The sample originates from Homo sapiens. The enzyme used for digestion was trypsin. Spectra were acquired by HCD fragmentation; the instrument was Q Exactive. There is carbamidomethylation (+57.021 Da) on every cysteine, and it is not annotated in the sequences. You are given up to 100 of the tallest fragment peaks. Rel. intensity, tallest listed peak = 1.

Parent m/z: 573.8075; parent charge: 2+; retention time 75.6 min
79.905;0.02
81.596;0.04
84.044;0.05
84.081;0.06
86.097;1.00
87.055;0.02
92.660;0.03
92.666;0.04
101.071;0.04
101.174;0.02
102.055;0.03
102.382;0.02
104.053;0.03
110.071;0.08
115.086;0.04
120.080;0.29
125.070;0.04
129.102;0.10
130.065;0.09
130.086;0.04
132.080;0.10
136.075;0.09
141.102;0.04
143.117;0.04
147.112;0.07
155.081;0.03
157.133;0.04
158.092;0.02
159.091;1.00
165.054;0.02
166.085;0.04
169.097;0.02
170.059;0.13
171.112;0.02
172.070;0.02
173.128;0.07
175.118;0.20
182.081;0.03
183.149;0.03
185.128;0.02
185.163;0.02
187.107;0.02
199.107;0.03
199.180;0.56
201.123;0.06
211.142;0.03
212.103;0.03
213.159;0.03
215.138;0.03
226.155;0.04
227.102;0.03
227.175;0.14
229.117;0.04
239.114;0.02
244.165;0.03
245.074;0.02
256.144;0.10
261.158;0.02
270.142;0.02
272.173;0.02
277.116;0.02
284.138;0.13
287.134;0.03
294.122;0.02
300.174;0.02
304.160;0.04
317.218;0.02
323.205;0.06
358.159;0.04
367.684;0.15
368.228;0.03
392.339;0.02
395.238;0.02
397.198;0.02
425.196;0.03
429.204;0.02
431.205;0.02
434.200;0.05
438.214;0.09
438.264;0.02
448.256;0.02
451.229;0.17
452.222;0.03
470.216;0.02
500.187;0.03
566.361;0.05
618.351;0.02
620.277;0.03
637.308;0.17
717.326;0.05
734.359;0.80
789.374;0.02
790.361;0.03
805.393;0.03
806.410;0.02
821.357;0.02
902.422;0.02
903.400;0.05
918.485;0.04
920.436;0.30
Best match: LIWPWFER
Est. probability: 50%
Not ruled out: LLWPWFER - 50%
Ions assigned (first sequence): {"immonium E-H2O": 84.044, "immonium L/I": 86.097, "immonium E": 102.055, "immonium F": 120.080, "y1-NH3": 158.092, "immonium W": 159.091, "y1": 175.118, "a2": 199.180, "b2": 227.175, "WP-CO internal": 256.144, "FE internal": 277.116, "WP internal": 284.138, "y2-NH3": 287.134, "y2": 304.160, "y5 2+": 367.684, "b3-H2O": 395.238, "PWF internal": 431.205, "y3-NH3": 434.200, "y3": 451.229, "WPW internal": 470.216, "y4-NH3": 620.277, "y4": 637.308, "y5-NH3": 717.326, "y5": 734.359, "y6-H2O": 902.422, "y6": 920.436}